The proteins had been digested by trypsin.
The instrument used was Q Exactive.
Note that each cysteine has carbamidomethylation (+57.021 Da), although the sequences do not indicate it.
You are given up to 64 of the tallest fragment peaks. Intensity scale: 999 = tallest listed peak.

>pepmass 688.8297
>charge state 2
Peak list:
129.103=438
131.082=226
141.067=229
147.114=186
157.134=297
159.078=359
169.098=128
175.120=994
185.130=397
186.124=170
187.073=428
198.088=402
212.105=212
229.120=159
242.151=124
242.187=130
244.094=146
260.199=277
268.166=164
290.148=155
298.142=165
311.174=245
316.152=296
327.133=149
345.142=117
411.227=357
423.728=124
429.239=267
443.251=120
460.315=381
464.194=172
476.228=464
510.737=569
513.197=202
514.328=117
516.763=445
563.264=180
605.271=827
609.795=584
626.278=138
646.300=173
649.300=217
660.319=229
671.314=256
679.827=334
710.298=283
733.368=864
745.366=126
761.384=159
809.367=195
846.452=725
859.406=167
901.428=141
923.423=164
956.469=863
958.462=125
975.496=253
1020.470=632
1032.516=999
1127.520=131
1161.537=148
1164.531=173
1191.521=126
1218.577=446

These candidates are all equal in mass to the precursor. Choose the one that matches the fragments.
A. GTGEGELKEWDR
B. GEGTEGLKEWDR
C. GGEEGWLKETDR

Answer A: GTGEGELKEWDR. Ion types: b and y; matched: 16 for A, 14 for B and 4 for C.

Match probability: 99%
Assigned peaks: 1032.516 = y8; 175.120 = y1; 733.368 = y5; 605.271 = y4; 846.452 = y6; 609.795 = y10 2+; 476.228 = y3; 1218.577 = y10; 516.763 = y8 2+; 187.073 = int. GE; 198.088 = b3-H2O; 159.078 = b2; 679.827 = parent-H2O 2+; 975.496 = y7; 141.067 = b2-H2O; 660.319 = y11 2+; 131.082 = a2; 513.197 = b6-H2O; 290.148 = y2; 327.133 = b4-H2O; 244.094 = int. GEG; 901.428 = b9; 626.278 = b7-H2O; 242.187 = int. LK; 958.462 = y7-NH3; 423.728 = y6 2+; 345.142 = b4